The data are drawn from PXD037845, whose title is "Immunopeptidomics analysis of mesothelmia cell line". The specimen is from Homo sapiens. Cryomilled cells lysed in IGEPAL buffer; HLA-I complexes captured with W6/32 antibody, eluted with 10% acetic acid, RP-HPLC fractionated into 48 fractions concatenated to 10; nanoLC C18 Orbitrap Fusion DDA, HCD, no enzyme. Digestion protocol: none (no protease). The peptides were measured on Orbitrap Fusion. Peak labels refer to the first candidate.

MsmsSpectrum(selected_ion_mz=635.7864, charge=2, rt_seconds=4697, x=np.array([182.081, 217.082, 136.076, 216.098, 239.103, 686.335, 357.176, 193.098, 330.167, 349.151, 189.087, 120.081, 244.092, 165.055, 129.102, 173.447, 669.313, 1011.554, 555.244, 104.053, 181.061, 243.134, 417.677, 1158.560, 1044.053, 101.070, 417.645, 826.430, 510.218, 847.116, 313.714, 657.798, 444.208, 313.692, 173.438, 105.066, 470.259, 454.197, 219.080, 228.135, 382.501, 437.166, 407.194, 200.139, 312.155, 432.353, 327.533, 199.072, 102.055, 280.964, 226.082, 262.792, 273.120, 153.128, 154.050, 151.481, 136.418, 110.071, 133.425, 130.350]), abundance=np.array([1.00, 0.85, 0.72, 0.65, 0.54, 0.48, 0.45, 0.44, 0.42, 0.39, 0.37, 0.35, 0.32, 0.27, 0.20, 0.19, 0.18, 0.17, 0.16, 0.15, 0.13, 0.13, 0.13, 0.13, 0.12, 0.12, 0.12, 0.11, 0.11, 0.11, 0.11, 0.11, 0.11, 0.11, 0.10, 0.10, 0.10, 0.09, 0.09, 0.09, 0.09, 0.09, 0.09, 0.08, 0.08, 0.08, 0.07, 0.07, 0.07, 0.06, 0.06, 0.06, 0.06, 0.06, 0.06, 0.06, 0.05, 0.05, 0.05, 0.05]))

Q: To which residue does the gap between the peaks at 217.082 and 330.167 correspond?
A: For a gap of 113.085, the match is leucine or isoleucine (L/I), with residue mass 113.084.

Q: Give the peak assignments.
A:
101.07 Q immonium
102.06 E immonium
104.05 M immonium
136.08 Y immonium
182.08 y1
189.09 a2
199.07 b2-H2O
200.14 int(NL-CO)
216.10 int(SQ)
217.08 b2
219.08 int(MS)
226.08 int(EN-H2O)
228.14 int(NL)
239.10 y2
243.13 int(EI)
244.09 int(EN)
273.12 int(SQG)
312.16 b3-H2O
330.17 b3
349.15 y3-H2O
357.18 int(IEN)
437.17 y4-NH3
454.20 y4
470.26 int(IENL)
555.24 b5-H2O
669.31 b6-NH3
686.34 b6

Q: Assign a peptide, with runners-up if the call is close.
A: SEIENLMSQGY
Est. probability: 99%